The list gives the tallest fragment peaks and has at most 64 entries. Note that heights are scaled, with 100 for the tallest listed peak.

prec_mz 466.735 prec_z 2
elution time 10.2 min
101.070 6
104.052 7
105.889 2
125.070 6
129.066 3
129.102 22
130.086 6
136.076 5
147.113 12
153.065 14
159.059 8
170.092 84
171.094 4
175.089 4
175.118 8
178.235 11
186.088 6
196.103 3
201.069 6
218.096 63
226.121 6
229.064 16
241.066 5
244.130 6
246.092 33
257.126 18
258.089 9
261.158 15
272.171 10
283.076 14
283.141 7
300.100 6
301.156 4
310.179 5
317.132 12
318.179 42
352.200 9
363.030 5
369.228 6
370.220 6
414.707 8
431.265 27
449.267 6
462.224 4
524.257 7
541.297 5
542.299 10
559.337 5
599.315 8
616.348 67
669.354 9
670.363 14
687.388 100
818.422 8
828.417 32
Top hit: NMAGQLGNK [very strong, 99%]
Elemental formula: C37H65N13O13S
Theoretical neutral mass: 931.4546 Da
Explained intensity: 62%
Bond coverage: 7 of 8
Marked peaks: 687.388 -> y7; 616.348 -> y6; 218.096 -> a2; 318.179 -> y3; 246.092 -> b2; 431.265 -> y4; 129.102 -> y1-H2O; 257.126 -> internal-AGQ; 229.064 -> b2-NH3; 261.158 -> y2; 670.363 -> y7-NH3; 317.132 -> b3; 147.113 -> y1; 542.299 -> y5-NH3; 818.422 -> y8; 599.315 -> y6-NH3; 104.052 -> immonium M; 186.088 -> internal-GQ; 244.130 -> y2-NH3; 300.100 -> b3-NH3; 101.070 -> immonium Q; 130.086 -> y1-NH3; 301.156 -> y3-NH3; 129.066 -> internal-AG

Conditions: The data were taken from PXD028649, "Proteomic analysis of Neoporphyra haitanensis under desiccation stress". Source organism: Pyropia haitanensis. The sample: material: thalli; treatment: desiccation to 5% relative water content. The protease here was trypsin. MS instrument: Orbitrap Fusion Lumos | fragmentation: HCD.